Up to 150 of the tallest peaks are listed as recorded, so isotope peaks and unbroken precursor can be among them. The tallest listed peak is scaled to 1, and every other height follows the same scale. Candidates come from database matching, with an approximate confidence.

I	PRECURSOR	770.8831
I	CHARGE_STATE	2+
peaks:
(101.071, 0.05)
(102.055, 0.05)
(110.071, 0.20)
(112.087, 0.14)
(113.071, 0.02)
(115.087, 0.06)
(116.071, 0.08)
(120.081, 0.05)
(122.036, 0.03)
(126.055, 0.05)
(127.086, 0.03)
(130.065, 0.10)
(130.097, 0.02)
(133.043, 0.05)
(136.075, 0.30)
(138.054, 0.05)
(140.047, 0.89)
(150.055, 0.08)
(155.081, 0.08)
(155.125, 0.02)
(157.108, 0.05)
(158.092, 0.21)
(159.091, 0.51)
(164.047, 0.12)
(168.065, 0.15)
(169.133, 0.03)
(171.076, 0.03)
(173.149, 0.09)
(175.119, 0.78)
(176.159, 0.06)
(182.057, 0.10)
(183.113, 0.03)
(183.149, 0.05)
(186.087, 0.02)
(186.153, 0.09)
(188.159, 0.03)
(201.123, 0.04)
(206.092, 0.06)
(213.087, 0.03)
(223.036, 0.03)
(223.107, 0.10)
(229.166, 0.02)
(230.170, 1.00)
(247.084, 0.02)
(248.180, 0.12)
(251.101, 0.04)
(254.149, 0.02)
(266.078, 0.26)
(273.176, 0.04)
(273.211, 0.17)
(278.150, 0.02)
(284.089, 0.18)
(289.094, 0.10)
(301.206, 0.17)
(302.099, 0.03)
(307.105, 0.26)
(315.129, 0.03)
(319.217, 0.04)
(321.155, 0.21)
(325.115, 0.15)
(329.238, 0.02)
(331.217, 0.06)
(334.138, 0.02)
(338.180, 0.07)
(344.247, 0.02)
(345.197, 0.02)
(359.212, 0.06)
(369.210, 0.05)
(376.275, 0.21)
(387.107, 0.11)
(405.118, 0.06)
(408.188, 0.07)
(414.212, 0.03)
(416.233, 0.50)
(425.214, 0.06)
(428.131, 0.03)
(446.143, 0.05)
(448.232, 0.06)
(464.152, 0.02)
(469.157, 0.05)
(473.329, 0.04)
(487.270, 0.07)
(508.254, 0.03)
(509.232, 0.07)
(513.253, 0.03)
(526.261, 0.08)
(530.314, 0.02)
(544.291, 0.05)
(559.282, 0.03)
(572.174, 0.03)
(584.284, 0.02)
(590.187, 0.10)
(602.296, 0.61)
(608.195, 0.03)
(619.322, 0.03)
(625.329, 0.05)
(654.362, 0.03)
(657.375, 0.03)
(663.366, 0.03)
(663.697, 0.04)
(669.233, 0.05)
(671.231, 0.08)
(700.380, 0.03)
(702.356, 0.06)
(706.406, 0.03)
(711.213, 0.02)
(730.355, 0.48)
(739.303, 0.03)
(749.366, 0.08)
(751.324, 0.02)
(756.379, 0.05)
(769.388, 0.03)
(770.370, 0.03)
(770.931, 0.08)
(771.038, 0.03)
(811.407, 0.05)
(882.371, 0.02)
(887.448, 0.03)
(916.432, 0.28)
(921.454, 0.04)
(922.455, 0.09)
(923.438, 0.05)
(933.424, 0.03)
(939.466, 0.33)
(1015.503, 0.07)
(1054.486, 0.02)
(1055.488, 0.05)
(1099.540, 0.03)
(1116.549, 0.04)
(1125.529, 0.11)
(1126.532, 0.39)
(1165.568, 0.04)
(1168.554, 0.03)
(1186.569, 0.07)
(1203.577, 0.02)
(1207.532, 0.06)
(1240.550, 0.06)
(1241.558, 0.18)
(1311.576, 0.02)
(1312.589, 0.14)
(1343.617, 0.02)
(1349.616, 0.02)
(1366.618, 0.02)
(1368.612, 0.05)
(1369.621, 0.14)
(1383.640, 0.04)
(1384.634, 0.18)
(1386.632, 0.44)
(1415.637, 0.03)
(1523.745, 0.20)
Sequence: (+229.16)-ADADQWVTSYR
Conf.: high, 99%
Modified residues: a TMT 6/10/11-plex tag on the N-terminus
Calculated monoisotopic mass: 1539.7521 Da
Error: -0.3 ppm
Bonds covered: 10 of 10
Residues the ladder does not order: none
Matched peaks: 101.071 (imm(Q)), 112.087 (imm(R-17)), 136.075 (imm(Y)), 157.108 (y1-18), 158.092 (y1-17), 159.091 (imm(W)), 175.119 (y1), 230.170 (cleaved tag), 273.211 (a1), 301.206 (b1), 302.099 (internal-DAD), 315.129 (internal-ADQ), 321.155 (y2-17), 338.180 (y2), 408.188 (y3-17), 414.212 (internal-QWV), 416.233 (b2), 425.214 (y3), 487.270 (b3), 508.254 (y4-18), 509.232 (y4-17), 526.261 (y4), 584.284 (b4-18), 602.296 (b4), 625.329 (y5), 702.356 (a5), 730.355 (b5), 811.407 (y6), 916.432 (b6), 921.454 (y7-18), 939.466 (y7), 1015.503 (b7), 1054.486 (y8), 1116.549 (b8), 1125.529 (y9), 1203.577 (b9), 1240.550 (y10), 1349.616 (b10-17)

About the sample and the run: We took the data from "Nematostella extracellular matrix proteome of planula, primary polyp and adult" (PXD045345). The sample analysed here came from Nematostella vectensis. Sample details: material: decellularized mesoglea (extracellular matrix). Digested with trypsin. Source instrument: Q Exactive.